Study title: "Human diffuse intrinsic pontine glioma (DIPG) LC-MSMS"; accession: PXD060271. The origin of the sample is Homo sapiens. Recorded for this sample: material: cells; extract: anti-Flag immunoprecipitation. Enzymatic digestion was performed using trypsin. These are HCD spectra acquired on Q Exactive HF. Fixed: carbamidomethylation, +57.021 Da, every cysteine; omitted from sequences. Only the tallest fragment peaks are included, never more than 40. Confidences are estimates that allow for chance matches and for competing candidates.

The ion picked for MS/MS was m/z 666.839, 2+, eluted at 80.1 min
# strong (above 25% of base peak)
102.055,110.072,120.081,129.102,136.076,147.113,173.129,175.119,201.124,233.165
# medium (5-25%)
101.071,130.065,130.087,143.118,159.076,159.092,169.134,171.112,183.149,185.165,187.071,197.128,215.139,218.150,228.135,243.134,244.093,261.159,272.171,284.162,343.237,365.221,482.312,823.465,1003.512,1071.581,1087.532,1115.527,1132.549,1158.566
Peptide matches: {"SLESLDTSLFAK plus a sodium ion in place of a proton (+21.982 Da), site not determined": "possible, 40%", "none of these": "possible, 60%"}
Measured neutral mass: 1331.663 Da
Assignments: 102.055 imm. E; 120.081 imm. F; 129.102 y1-H2O; 130.087 y1-NH3; 147.113 y1; 173.129 a2; 201.124 b2; 218.150 y2; 365.221 y3; 1003.512 y9; 1087.532 a10; 1115.527 b10; 1132.549 y10